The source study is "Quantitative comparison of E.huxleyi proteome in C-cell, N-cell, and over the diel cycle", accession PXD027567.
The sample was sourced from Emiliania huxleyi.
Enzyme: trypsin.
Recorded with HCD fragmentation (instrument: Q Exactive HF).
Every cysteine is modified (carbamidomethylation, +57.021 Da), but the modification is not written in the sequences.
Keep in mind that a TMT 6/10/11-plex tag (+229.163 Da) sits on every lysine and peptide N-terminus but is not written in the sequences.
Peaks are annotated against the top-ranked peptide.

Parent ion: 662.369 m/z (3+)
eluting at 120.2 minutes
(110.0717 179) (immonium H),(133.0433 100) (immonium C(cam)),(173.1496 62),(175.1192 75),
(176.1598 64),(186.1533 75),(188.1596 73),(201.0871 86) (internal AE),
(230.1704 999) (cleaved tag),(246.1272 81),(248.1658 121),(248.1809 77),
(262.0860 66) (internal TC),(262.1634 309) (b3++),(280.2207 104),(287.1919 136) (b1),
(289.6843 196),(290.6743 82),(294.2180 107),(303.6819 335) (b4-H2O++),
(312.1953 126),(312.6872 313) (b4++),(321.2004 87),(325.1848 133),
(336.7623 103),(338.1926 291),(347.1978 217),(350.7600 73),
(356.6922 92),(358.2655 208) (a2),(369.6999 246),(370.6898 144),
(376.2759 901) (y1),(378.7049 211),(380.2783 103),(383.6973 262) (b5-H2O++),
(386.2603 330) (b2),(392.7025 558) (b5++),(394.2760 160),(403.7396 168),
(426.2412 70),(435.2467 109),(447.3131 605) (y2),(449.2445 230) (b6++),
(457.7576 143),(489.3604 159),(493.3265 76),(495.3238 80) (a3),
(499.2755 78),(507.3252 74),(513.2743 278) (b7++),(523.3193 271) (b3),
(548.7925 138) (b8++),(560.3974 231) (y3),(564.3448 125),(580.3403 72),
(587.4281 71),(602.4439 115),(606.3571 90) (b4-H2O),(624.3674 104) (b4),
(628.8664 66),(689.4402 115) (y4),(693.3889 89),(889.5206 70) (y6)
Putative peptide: GVHTCLQAAEELAK
Reliability: 0.99
Other possibilities: none
Mods: only the fixed ones; Chemical formula: C80[13C]8H147N21[15N]2O26S; Theoretical neutral mass: 1984.0817 Da; Matched intensity: 61%; Bond coverage: 12 of 13; Order not fixed by the main ion series: A9-E10